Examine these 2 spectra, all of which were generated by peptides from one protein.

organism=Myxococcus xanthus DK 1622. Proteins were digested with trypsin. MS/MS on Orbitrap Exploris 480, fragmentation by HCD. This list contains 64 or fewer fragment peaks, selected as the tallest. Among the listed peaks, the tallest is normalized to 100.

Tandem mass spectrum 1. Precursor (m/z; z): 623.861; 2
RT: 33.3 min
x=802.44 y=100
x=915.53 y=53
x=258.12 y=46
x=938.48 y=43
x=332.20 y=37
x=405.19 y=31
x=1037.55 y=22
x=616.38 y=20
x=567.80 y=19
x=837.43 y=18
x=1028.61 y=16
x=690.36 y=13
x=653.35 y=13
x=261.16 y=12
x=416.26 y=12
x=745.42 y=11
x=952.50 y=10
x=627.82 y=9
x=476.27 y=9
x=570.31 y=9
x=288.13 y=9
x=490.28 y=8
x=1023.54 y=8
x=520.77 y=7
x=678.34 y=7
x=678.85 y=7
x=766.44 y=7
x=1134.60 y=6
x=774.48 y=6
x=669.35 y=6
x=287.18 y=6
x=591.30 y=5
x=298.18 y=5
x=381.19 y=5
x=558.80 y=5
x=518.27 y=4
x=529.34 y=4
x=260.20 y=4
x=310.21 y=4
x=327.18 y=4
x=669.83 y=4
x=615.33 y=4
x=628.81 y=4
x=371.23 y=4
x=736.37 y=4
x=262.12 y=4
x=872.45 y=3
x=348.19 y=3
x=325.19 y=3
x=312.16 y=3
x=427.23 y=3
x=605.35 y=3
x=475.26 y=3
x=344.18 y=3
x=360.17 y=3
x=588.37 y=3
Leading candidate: AFLLGESLGLAR - 0.99
Explained peaks:
- b3, 332.20
- int. SLGL, 371.23
- y4, 416.26
- y5, 529.34
- y6, 616.38
- y7, 745.42
- y8, 802.44
- y9, 915.53
- y10, 1028.61

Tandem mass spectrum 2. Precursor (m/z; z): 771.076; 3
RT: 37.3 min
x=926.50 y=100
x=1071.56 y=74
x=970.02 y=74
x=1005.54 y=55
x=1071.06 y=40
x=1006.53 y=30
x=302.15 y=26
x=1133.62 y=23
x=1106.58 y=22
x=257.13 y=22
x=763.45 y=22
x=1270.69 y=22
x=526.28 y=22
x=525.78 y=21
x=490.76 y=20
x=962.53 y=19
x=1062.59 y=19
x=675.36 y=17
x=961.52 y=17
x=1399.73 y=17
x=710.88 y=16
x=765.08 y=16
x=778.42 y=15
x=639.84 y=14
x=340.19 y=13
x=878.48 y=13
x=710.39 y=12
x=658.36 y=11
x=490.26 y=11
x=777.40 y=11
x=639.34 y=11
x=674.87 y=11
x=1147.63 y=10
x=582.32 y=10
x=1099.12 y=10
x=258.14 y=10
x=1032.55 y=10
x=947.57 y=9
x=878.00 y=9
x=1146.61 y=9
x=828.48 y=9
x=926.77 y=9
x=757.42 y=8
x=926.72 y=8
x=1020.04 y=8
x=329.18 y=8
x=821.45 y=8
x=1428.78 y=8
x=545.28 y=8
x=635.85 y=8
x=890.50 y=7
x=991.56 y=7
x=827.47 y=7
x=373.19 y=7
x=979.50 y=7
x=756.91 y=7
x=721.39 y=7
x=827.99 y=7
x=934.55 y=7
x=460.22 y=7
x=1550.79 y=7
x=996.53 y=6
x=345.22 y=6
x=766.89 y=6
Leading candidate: VAMASPLEIEHADALGFITGLR - 0.99
Explained peaks:
- b3, 302.15
- int. PLE, 340.19
- y3, 345.22
- b4, 373.19
- b5, 460.22
- y12^2, 635.85
- y14^2, 756.91
- y7, 763.45
- parent-H2O^3, 765.08
- y15^2, 821.45
- y17^2, 926.50
- y9, 947.57
- y18^2, 970.02
- y19-H2O^2, 996.53
- y19^2, 1005.54
- y10, 1062.59
- y20^2, 1071.06
- y20^2 iso1, 1071.56
- y21^2, 1106.58
- y11, 1133.62
- y12, 1270.69
- y13, 1399.73

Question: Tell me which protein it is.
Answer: General secretory system II protein E, N-terminal domain protein (MXAN_2924, Q1D888).